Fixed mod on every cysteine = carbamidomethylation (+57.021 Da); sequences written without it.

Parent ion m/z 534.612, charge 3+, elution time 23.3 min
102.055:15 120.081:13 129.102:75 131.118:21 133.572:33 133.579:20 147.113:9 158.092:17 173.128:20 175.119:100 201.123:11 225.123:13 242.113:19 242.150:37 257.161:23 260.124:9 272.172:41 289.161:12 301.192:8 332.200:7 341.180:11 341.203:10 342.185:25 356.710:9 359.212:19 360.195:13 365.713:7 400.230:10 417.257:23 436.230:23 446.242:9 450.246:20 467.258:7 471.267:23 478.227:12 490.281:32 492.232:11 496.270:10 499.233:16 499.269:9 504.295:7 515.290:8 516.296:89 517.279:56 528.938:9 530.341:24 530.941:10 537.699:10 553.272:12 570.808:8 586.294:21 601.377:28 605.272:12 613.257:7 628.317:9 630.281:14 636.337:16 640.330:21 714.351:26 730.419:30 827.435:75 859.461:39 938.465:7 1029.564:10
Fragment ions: y1 +R 175.119 | y2 +N 289.161 | y3 +K 417.257 | y4 +L 530.341 | y5 +A 601.377 | y5^2+ 301.192 | y6 +E 730.419 | y6^2+ 365.713 | y7 +E 859.461 | y9 +GI 1029.564 | y9^2+ 515.290 | y11^2+ +NQ 636.337 | y12^3+ +K 467.258 | y13^3+ +S 496.270 | b6 630.281 | y1-NH3 158.092 | y3-NH3 400.230 | y4-NH3^2+ 257.161 | y6-H2O^2+ 356.710 | y10-NH3^2+ 570.808 | b6-NH3 613.257 | parent-NH3^3+ 528.938 | imm E 102.055
Interpretation: N(deam)SKNQGIEEALKNR, very likely, 90%
Mods: deamidation on N1
Calculated monoisotopic mass: 1600.8169 Da
Intensity explained: 32%
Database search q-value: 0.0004
Protein match: Vinculin (VCL, P18206)
Location: 217-230
Taxon: Homo sapiens
Neutral mass: 1600.814 Da
Stretches of unproven order: N4-Q5

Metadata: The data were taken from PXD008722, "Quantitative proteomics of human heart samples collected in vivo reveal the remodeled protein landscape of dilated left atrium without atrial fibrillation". Material from Homo sapiens was analysed. Experimental condition: material: right atrium biopsy; clinical group: mitral valve regurgitation; fraction: 1. Protein digestion was performed with trypsin. Spectra from Q Exactive, fragmentation method HCD.